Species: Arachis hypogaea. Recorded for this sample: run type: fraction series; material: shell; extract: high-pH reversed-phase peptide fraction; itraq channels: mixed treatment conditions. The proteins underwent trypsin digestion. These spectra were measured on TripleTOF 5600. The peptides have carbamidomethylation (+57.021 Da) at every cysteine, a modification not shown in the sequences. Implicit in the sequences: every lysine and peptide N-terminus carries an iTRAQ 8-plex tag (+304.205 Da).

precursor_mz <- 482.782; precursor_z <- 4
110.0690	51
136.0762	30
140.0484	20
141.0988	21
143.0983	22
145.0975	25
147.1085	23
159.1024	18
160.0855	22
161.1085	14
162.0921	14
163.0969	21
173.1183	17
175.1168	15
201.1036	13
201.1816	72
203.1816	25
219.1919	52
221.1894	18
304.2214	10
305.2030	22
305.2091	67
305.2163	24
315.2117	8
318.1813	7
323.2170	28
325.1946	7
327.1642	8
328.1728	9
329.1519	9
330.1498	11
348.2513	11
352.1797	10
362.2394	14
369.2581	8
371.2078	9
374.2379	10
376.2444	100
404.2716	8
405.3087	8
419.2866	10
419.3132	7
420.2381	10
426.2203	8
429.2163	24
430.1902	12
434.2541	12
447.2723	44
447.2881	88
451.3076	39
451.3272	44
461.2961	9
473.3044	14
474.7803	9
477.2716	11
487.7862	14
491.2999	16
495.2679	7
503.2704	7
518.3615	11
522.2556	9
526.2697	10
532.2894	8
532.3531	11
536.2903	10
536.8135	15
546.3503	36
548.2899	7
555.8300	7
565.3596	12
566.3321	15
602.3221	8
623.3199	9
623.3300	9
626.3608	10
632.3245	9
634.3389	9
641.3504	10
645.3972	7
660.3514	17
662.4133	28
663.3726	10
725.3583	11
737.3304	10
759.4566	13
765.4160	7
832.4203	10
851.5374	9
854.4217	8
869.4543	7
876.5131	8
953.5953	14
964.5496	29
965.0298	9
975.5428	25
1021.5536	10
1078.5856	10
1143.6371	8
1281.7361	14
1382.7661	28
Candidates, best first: {"AAVTGN[Deamidated]RPPPPNK": "70%", "AAVTGNRPPPPNK isolated at M+1": "15%"}
Measured neutral mass: 1927.099 Da
Peak annotations (top candidate):
y_2	565.3596
y_3	662.4133
y_4	759.4566
y_9	1281.7361
y_10	1382.7661
b_1	376.2444
b_2	447.2881
b_3	546.3503
b_7	975.5428
b_8^2	536.8135
y_3-NH3	645.3972
a_1	348.2513
a_2	419.2866
a_3	518.3615
whole tag	305.2091